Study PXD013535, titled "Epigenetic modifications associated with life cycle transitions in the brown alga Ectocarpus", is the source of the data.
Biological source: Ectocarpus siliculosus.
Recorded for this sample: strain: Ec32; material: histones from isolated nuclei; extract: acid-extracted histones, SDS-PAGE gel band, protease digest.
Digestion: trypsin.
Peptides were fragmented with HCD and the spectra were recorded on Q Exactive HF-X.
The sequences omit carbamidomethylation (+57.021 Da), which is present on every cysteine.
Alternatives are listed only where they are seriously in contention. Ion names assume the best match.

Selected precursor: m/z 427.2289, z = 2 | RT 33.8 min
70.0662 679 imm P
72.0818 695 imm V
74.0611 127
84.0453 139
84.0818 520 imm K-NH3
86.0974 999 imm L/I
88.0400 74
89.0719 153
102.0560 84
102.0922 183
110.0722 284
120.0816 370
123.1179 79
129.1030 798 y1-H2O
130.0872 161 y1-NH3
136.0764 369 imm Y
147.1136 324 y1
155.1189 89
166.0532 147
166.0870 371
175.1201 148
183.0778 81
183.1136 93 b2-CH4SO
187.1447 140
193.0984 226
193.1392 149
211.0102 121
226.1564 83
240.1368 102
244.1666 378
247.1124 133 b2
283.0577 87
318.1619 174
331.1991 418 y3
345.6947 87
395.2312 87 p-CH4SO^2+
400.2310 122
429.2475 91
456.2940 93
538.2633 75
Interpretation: VM[Oxidation]LYPSK
ID confidence: probable
Monoisotopic mass: 852.4415 Da
Precursor error: +2.0 ppm
Backbone bonds with an ion: 3 of 6
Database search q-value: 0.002